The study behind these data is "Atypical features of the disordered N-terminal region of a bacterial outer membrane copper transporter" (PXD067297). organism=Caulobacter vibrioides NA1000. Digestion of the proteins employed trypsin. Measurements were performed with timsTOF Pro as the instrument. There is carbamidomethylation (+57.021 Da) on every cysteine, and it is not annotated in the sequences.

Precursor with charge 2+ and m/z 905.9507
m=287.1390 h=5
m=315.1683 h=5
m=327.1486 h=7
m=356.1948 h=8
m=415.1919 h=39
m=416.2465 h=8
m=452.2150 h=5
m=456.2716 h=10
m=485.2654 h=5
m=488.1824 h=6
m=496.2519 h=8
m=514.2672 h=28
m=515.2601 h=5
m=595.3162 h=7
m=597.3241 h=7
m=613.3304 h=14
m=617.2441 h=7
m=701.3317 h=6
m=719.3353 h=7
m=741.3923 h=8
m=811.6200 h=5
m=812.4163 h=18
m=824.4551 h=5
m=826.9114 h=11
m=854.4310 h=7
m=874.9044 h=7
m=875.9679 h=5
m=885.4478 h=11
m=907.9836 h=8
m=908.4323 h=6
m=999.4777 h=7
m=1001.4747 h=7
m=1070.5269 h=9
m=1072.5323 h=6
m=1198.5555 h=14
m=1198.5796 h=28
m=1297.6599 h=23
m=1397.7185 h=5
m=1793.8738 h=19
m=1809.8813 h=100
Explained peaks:
| m/z | ion |
|---|---|
| 416.2465 | y4 |
| 999.4777 | y9 |
| 1070.5269 | y10 +A |
| 1198.5796 | y11 +Q |
| 1297.6599 | y12 +V |
| 826.9114 | y16^2 |
| 287.1390 | b3 +SAQ |
| 415.1919 | b5 +GA |
| 514.2672 | b6 +V |
| 613.3304 | b7 +V |
| 741.3923 | b8 +Q |
| 812.4163 | b9 +A |
| 496.2519 | b6-H2O |
| 595.3162 | b7-H2O |
| 356.1948 | QGAV internal |
Ranking:
* SAQGAVVQADYSFATAPK | 0.90
Modifications: none
Elemental formula: C80H123N21O27
Precursor mass error: -1.6 ppm
Cleavages seen: 8 of 17
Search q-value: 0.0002
From protein: AraC-family transcriptional regulator (CCNA_01857, A0A0H3CAH0)
Protein positions: 265-282
Species: Caulobacter vibrioides
Precursor neutral mass: 1809.887 Da